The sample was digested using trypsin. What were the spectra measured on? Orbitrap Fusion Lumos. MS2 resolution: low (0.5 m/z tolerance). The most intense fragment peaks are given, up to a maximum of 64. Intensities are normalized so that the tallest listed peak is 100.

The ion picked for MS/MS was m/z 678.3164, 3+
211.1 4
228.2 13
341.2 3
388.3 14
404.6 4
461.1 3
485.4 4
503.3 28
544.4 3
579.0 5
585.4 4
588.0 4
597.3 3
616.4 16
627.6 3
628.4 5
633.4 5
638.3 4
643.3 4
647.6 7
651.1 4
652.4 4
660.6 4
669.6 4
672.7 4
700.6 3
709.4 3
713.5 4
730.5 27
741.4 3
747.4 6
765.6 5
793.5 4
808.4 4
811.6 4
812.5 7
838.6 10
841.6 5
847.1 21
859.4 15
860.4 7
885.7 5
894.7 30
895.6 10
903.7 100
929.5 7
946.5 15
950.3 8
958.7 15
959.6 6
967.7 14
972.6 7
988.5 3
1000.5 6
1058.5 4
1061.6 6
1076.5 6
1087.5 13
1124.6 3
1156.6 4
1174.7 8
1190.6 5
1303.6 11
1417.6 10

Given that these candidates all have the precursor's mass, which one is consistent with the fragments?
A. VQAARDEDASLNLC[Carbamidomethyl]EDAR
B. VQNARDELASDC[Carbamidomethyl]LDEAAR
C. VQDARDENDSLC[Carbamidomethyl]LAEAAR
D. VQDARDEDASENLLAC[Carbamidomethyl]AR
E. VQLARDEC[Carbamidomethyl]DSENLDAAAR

(E)
Matched b and y ions by option: 8 for A, 5 for B, 5 for C, 9 for D and 26 for E.

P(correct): 0.99
Ions assigned: 211.1 (b2-NH3+); 228.2 (b2+); 341.2 (b3+); 388.3 (y4+); 503.3 (y5+); 544.4 (b9++); 588.0 (b10++); 616.4 (y6+); 652.4 (b11++); 709.4 (b12++); 713.5 (y7-NH3+); 730.5 (y7+); 811.6 (y14++); 812.5 (b7+); 841.6 (y8-H2O+); 847.1 (y15++); 894.7 (b16++ or y16-H2O++); 903.7 (y16++); 929.5 (y9-NH3+); 946.5 (y9+); 958.7 (y17-H2O++); 967.7 (y17++); 972.6 (b8+); 1061.6 (y10+); 1087.5 (b9+); 1156.6 (b10-H2O+); 1174.7 (b10+); 1303.6 (b11+); 1417.6 (b12+)